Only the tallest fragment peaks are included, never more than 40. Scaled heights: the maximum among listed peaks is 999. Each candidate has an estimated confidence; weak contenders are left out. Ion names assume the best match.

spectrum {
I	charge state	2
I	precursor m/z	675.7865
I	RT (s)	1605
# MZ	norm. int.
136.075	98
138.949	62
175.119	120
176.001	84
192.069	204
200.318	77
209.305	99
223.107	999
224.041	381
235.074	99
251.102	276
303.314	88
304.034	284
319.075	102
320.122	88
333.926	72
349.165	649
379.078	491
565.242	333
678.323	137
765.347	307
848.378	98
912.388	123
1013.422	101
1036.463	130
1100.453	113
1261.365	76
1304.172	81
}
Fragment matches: 175.119 is y1 +R | 349.165 is y2 +C(pam) | 565.242 is y4 +TD | 678.323 is y5 +I | 765.347 is y6 +S | 912.388 is y7 +M(ox) | 1013.422 is y8 +T | 1100.453 is y9 +S | 251.102 is b2 +SY | 320.122 is b3-H2O | 223.107 is a2 | 235.074 is int M(ox)S | 136.075 is imm(Y)
Candidate peptides:
- SYSTM(ox)SITDC(pam)R, 99%
PTMs: oxidation on M5 and propionamide on C10
Formula: C53H87N15O22S2
Theoretical neutral mass: 1349.5592 Da
Backbone bonds with an ion: 8 of 10
Protein match: Ribonuclease pancreatic (RNASE1, P61823)
Precursor neutral mass: 1349.558 Da

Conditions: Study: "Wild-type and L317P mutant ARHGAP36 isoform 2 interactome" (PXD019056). The sample originates from Mus musculus. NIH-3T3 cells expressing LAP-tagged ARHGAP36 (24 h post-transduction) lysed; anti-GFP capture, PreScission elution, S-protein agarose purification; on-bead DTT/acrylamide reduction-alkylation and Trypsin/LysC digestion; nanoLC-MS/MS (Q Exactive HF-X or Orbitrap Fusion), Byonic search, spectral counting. Proteolytic enzyme: trypsin.